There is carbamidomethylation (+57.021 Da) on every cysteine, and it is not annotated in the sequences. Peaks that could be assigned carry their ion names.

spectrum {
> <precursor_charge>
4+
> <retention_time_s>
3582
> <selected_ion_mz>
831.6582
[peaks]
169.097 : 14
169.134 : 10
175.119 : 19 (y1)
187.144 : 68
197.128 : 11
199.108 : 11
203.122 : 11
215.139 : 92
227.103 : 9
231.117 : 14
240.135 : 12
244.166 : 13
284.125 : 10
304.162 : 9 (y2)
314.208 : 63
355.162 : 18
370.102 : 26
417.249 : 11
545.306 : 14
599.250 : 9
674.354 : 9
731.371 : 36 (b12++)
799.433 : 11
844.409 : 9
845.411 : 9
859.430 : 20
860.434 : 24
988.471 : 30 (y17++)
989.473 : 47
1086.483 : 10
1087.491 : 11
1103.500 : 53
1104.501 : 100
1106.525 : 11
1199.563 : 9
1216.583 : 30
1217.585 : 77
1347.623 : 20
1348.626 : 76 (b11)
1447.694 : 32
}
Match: WFEAKEISVEEISPLENAIETM(ox)ELTNER 60%
Measured neutral mass: 3322.604 Da

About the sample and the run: organism=Mus musculus. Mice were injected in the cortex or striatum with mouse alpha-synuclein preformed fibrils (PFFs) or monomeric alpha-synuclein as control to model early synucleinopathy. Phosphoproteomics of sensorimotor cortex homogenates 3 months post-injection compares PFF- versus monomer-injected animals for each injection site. Experimental condition: strain: C57; material: sensorimotor cortex homogenate; treatment: monomeric alpha-synuclein (control); time: 3 months post-injection; extract: phosphopeptide enrichment (PolyMAC). Cleaved with trypsin. MS instrument: Orbitrap Fusion Lumos | fragmentation: HCD.